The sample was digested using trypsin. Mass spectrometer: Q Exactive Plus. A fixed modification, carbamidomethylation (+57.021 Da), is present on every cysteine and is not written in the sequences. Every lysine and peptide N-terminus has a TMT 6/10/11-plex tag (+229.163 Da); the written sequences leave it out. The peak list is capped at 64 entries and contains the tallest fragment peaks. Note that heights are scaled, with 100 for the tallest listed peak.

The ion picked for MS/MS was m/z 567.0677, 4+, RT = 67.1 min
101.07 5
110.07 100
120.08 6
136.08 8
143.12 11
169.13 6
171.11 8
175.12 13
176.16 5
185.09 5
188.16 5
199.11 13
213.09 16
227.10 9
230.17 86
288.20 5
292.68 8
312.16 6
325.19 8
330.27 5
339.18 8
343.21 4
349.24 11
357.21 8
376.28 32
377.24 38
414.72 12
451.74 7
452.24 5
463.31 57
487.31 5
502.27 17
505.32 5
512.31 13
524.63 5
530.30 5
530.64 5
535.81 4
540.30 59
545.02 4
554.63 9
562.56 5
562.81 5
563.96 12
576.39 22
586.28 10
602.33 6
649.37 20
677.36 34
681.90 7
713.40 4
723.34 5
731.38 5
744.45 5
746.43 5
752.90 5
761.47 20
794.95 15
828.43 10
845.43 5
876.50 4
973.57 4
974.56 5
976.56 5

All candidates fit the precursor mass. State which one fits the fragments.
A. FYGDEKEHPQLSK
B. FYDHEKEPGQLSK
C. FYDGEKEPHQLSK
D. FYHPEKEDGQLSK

D = FYHPEKEDGQLSK. Count the b and y ions that match: 7 for A, 10 for B, 7 for C and 18 for D.

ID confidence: confident, 99%
Annotation: 376.28 is y1, 463.31 is y2, 576.39 is y3, 761.47 is y5, 876.50 is y6, 681.90 is y8²⁺, 746.43 is y9²⁺, 794.95 is y10²⁺, 530.30 is y10³⁺, 377.24 is b1, 540.30 is b2, 677.36 is b3, 339.18 is b3²⁺, 452.24 is b5²⁺, 752.90 is b8²⁺, 502.27 is b8³⁺, 845.43 is b10²⁺, 563.96 is b10³⁺, 744.45 is y5-NH3, 349.24 is a1, 512.31 is a2, 649.37 is a3, 562.56 is p-H2O⁴⁺, 562.81 is p-NH3⁴⁺, 199.11 is internal PE-CO, 227.10 is internal PE, 487.31 is internal EK, 731.38 is internal EKED, 828.43 is internal PEKED, 101.07 is imm Q, 110.07 is imm H, 120.08 is imm F, 136.08 is imm Y, 230.17 is cleaved tag, 530.64 is y10³⁺ iso1